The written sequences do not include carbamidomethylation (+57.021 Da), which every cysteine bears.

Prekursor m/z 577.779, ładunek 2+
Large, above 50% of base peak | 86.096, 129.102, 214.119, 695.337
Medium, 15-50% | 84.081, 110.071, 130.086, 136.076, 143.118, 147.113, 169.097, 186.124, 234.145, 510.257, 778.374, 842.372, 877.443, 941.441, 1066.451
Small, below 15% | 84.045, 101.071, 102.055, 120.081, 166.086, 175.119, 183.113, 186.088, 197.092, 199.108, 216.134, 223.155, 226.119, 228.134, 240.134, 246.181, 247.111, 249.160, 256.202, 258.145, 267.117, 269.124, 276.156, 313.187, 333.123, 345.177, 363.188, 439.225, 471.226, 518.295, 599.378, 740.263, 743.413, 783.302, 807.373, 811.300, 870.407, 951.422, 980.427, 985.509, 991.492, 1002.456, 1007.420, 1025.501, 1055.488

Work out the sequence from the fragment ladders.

Neutral mass 1153.543 Da (precursor m/z 577.779, 2+).

y series, C-terminal end first, starting from the mass of water plus a proton (19.018):
y1 147.113: +128.095 = K
y2 234.145: +87.032 = S
y3 363.188: +129.043 = E
y4 510.257: +147.069 = F
y6 695.337: +185.080 = a gap consistent with A + N, or G + Q
y7 842.372: +147.035 = M(+15.99)
y8 941.441: +99.069 = V
y9 1055.488: +114.047 = N
Step from the last y ion to MH+: 99.06 = V

Start at 1.007 (a proton) and follow the b series from the N-terminus:
b2 214.119: +213.112 = a gap consistent with G + R, or N + V
b3 313.187: +99.068 = V

These singly charged ions give only part of the sequence: VNVM[Oxidation][185.080 Da]FESK.

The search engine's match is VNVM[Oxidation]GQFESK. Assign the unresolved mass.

- GQ: calculated 185.080, observed 185.080
The whole peptide comes to 1153.544 Da, against 1153.543 measured.

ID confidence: 0.99
Fragment matches:
ion	m/z
imm(E-H2O)	84.045
imm(K-NH3)	84.081
imm(Q)	101.071
imm(E)	102.055
imm(F)	120.081
y1-H2O+	129.102
y1-NH3+	130.086
y1+	147.113
a2+	186.124
b2-NH3+	197.092
b2+	214.119
y2-H2O+	216.134
y2+	234.145
b3+	313.187
int M[Oxidation]GQ	333.123
y3-H2O+	345.177
y3+	363.188
y8-CH4SO++	439.225
y8++	471.226
y4+	510.257
y6+	695.337
y7-CH4SO+	778.374
y7+	842.372
y8-CH4SO+	877.443
y8+	941.441
y9-CH4SO+	991.492
y9+	1055.488